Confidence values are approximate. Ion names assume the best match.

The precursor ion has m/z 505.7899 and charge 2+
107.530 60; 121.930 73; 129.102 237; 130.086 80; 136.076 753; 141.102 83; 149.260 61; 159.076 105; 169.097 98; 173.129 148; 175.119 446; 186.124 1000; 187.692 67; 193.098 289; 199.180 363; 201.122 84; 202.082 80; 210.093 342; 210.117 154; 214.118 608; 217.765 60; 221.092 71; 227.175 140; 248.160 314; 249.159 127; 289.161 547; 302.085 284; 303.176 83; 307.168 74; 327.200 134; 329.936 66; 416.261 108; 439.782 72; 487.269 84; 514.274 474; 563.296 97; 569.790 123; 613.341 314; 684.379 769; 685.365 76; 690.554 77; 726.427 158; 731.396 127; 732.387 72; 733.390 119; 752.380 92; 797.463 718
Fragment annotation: 141.102 (int PA-CO), 169.097 (int PA), 175.119 (y1), 186.124 (a2), 214.118 (b2), 327.200 (b3), 514.274 (y5), 613.341 (y6), 684.379 (y7), 797.463 (y8)
Proposed peptides:
  NVIAVGNPAR - 99%
Modifications: none
Theoretical neutral mass: 1009.5669 Da
Mass error: -1.6 ppm
Share of listed intensity explained: 44%
Protein: Acetyltransferase (BSQ49_00195, A0A3S6QLL7)
Residues: 172-181
Precursor neutral mass: 1009.565 Da
Order not fixed by the main ion series: N1-V2, G6-A9

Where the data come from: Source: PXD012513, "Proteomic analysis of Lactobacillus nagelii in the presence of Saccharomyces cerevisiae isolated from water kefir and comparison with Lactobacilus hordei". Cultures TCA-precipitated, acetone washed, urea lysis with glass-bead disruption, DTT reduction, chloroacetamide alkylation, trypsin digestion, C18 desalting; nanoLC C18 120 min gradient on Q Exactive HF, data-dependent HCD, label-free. Experimental condition: organism: Liquorilactobacillus hordei; strain: TMW 1.1822; material: whole culture cells; treatment: none (single culture); time: 10 hour; medium: water kefir medium. The proteins underwent trypsin digestion. Note that the data were acquired on Q Exactive HF with HCD fragmentation.